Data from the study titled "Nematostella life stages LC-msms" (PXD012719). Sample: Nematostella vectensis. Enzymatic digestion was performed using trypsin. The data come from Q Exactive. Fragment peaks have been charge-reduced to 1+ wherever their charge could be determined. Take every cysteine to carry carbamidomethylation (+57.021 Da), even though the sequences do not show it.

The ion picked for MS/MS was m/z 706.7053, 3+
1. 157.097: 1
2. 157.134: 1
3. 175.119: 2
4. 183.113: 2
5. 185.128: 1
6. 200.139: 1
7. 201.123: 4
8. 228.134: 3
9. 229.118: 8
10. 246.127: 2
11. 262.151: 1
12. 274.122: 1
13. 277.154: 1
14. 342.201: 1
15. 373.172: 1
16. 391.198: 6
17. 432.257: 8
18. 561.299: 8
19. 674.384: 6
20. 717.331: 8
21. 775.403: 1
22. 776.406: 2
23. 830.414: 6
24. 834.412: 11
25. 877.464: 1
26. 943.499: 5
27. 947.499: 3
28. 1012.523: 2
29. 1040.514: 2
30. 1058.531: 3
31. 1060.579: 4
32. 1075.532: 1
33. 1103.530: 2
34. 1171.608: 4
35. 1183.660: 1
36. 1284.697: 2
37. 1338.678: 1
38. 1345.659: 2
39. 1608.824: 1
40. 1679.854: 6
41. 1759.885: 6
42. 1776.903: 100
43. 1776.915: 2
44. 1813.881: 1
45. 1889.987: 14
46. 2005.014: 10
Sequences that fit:
- IDIPANRYDLLCLEGLSR: 99%
Mods: only the fixed ones
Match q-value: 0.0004
Protein match: Phenylalanine--tRNA ligase beta subunit (NEMVEDRAFT_v1g188942, A7SEN4)
Taxon: Nematostella vectensis
Precursor neutral mass: 2117.094 Da
Order taken from the database: N6-R7, G15-L16
Matched peaks:
1. 157.097: 1 [unknown]
2. 157.134: 1 [unknown]
3. 175.119: 2 [y1]
4. 183.113: 2 [unknown]
5. 185.128: 1 [unknown]
6. 200.139: 1 [unknown]
7. 201.123: 4 [a2]
8. 228.134: 3 [unknown]
9. 229.118: 8 [b2]
10. 246.127: 2 [internal-LC-CO]
11. 262.151: 1 [y2]
12. 274.122: 1 [internal-LC]
13. 277.154: 1 [unknown]
14. 342.201: 1 [b3]
15. 373.172: 1 [unknown]
16. 391.198: 6 [unknown]
17. 432.257: 8 [y4]
18. 561.299: 8 [y5]
19. 674.384: 6 [y6]
20. 717.331: 8 [internal-PANRYD]
21. 775.403: 1 [unknown]
22. 776.406: 2 [unknown]
23. 830.414: 6 [unknown]
24. 834.412: 11 [y7]
25. 877.464: 1 [unknown]
26. 943.499: 5 [b8]
27. 947.499: 3 [y8]
28. 1012.523: 2 [unknown]
29. 1040.514: 2 [b9-H2O]
30. 1058.531: 3 [b9]
31. 1060.579: 4 [y9]
32. 1075.532: 1 [unknown]
33. 1103.530: 2 [unknown]
34. 1171.608: 4 [b10]
35. 1183.660: 1 [unknown]
36. 1284.697: 2 [b11]
37. 1338.678: 1 [y11]
38. 1345.659: 2 [unknown]
39. 1608.824: 1 [y13]
40. 1679.854: 6 [y14]
41. 1759.885: 6 [y15-NH3]
42. 1776.903: 100 [y15]
43. 1776.915: 2 [unknown]
44. 1813.881: 1 [unknown]
45. 1889.987: 14 [y16]
46. 2005.014: 10 [y17]